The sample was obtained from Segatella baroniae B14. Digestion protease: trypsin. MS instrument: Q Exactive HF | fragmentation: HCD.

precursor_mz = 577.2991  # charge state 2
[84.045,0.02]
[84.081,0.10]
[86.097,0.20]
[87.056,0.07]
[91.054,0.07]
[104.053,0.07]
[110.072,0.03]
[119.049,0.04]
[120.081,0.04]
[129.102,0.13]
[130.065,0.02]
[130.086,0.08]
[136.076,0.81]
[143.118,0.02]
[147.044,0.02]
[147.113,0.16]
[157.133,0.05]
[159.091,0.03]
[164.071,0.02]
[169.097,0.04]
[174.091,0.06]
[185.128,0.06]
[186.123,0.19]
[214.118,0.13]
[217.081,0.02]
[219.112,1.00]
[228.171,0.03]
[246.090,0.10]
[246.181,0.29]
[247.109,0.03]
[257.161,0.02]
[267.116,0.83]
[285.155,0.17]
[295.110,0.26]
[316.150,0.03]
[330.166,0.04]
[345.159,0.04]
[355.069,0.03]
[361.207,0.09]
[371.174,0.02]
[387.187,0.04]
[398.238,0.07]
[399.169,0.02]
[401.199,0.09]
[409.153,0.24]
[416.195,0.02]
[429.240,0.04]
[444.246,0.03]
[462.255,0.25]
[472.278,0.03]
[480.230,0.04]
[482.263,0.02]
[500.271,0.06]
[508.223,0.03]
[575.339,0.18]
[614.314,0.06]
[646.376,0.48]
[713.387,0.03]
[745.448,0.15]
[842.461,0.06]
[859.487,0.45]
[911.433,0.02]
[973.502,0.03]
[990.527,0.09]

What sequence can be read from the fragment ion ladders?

Precursor m/z 577.2991, charge 2+, neutral mass 1152.584 Da.

y ions, from the C-terminus, starting at water plus a proton (19.018):
y1 147.113: +128.095 = K
y2 246.181: +99.068 = V
y3 361.207: +115.026 = D
y4 462.255: +101.048 = T
y5 575.339: +113.084 = L/I
y6 646.376: +71.037 = A
y7 745.448: +99.072 = V
y8 859.487: +114.039 = N
y9 990.527: +131.040 = M
What remains between the final y ion and the whole peptide (MH+)? 163.06 = Y

b-ion ladder, read starting at the N-terminus, from a single proton (1.007):
b2 295.110: +294.103 = possibly F + M(+15.99), or M + Y
b3 409.153: +114.043 = N
b4 508.223: +99.070 = V

Match = YMNVAITDVK, mass (calc.) = 1152.585 Da. The ladders do not distinguish L from I.

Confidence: 99%
Fragment ions:
m/z 267.116: a2
m/z 136.076: imm(Y)
m/z 646.376: y6
m/z 859.487: y8
m/z 246.181: y2
m/z 295.110: b2
m/z 462.255: y4
m/z 409.153: b3
m/z 86.097: imm(L/I)
m/z 186.123: internal-NV-CO
m/z 575.339: y5
m/z 285.155: internal-NVA
m/z 147.113: y1
m/z 745.448: y7
m/z 129.102: y1-H2O
m/z 214.118: internal-NV
m/z 246.090: internal-MN
m/z 84.081: imm(K-NH3)
m/z 990.527: y9
m/z 401.199: internal-AITD
m/z 361.207: y3
m/z 130.086: y1-NH3
m/z 87.056: imm(N)
m/z 104.053: imm(M)
m/z 398.238: internal-NVAI
m/z 185.128: internal-AI
m/z 842.461: y8-NH3
m/z 157.133: internal-AI-CO
m/z 480.230: a4
m/z 330.166: internal-ITD
m/z 345.159: internal-MNV
m/z 508.223: b4
m/z 444.246: y4-H2O
m/z 228.171: y2-H2O
m/z 316.150: internal-TDV
m/z 973.502: y9-NH3
m/z 416.195: internal-MNVA
m/z 217.081: internal-TD